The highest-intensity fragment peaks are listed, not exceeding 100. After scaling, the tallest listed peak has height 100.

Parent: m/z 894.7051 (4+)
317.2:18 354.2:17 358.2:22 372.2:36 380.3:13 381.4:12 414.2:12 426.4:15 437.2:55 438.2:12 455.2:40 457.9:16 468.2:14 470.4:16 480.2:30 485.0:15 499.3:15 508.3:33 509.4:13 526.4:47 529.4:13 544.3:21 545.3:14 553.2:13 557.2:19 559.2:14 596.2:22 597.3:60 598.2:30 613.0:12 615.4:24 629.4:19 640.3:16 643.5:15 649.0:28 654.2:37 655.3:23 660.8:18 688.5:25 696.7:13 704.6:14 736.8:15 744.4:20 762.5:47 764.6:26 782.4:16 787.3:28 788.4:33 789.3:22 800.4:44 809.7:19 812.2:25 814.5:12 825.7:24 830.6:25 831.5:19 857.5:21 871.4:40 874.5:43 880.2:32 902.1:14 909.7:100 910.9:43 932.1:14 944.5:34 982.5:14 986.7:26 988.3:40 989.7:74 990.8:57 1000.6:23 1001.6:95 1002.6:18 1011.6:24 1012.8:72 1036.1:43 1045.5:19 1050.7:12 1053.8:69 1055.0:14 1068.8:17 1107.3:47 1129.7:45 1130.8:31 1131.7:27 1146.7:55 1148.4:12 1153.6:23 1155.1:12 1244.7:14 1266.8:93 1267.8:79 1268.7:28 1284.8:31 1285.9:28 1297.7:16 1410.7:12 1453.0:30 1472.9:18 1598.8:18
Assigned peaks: 688.5 -> y7, 787.3 -> y8 +V, 874.5 -> y9 +S, 649.0 -> y13++, 909.7 -> y18++, 989.7 -> y19++ +C(cam), 1053.8 -> y20++ +Q, 1146.7 -> y21++ +W, 1453.0 -> y26++, 988.3 -> y27+++ +G, 372.2 -> b3 +EEL, 544.3 -> b5 +TA, 615.4 -> b6 +A, 1284.8 -> b12, 1598.8 -> b14 +WQ, 880.2 -> b15++ +C(cam), 857.5 -> y9-NH3, 354.2 -> b3-H2O, 455.2 -> b4-H2O, 597.3 -> b6-H2O, 1153.6 -> b11-H2O, 1011.6 -> y10 or y28+++, 598.2 -> b6-H2O M+1, 1285.9 -> b12 M+1
Sequence: EELTAAGLDRDIWQC(cam)PVVLLADVHSVGVQGDGR - 0.99
Chemical formula: C154H247N45O51S
Theoretical neutral mass: 3574.7838 Da
Explained intensity: 31%
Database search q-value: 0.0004
Source protein: GMP synthase [glutamine-hydrolyzing] (guaA, U1GDI8)
Position in protein: 424-456
Measured neutral mass: 3574.791 Da
Stretches of unproven order: E1-L3, T4-A5, L8-I12, P16-L20, A21-H24, G27-R33

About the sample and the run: Sample source (organism): Cutibacterium granulosum DSM 20700. The sample was digested using trypsin. These are CID spectra acquired on Orbitrap Fusion Lumos. Low-resolution MS/MS; allow 0.5 m/z on fragment masses.